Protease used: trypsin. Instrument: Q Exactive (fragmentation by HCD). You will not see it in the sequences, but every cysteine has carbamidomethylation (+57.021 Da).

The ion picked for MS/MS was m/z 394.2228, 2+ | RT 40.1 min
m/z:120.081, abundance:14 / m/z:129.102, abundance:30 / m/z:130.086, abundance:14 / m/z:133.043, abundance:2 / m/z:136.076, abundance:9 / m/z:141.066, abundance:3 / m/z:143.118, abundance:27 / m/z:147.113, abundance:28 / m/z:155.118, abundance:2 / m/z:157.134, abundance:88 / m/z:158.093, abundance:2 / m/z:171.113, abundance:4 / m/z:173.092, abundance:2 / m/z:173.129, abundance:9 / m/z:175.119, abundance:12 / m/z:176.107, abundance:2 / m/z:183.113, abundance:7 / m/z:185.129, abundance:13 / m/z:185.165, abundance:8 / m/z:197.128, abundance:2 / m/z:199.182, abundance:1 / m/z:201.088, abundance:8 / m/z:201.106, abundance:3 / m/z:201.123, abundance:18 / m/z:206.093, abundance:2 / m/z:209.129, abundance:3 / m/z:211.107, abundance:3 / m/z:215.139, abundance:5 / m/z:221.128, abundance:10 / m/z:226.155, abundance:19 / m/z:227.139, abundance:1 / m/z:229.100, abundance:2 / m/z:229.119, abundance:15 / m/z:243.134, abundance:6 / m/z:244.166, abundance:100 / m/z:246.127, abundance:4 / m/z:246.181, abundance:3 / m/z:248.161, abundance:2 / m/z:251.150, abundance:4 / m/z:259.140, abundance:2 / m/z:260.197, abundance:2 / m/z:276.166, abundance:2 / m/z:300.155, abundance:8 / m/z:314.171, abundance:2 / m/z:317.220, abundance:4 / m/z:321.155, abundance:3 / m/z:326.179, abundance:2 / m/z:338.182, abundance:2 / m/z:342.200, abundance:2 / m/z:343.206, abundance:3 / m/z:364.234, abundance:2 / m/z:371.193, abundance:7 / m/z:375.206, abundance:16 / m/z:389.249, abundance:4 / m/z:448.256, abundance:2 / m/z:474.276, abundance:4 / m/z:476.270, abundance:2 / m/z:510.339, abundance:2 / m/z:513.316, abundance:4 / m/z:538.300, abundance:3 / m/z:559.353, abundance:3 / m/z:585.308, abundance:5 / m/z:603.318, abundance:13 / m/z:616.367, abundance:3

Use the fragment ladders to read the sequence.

Precursor (2+) at m/z 394.2228: neutral mass 786.431 Da.

y series from the C-terminal end, starting value H2O + H+ (19.018):
y1 147.113: +128.095 = K
y2 244.166: +97.053 = P
y3 375.206: +131.040 = M
y4 474.276: +99.070 = V
y5 603.318: +129.042 = E
Whole peptide (MH+) minus the last y ion: 184.12 = a gap (could be A + L/I, in either order)

From the N-terminus, the b series, with one proton (1.007) as its origin:
b2 185.129: +184.122 = a gap (could be A + L/I, in either order)
b3 314.171: +129.042 = E

Together the steps give {184.122}EVMPK, with each open stretch written as its mass.

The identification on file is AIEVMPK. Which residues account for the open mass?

The gap of 184.122 is AI, calculated 184.121.
The peptide's calculated mass is 786.431 Da.

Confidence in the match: very high, 98%
Identified fragments: 129.102 y1-H2O, 130.086 y1-NH3, 147.113 y1, 157.134 a2, 185.129 b2, 201.106 internal-MP-CO, 201.123 internal-EV-CO, 211.107 internal-EV-H2O, 215.139 internal-IE-CO, 226.155 y2-H2O, 227.139 y2-NH3, 229.100 internal-MP, 229.119 internal-EV, 243.134 internal-IE, 244.166 y2, 314.171 b3, 342.200 internal-IEV, 375.206 y3, 474.276 y4, 585.308 y5-H2O, 603.318 y5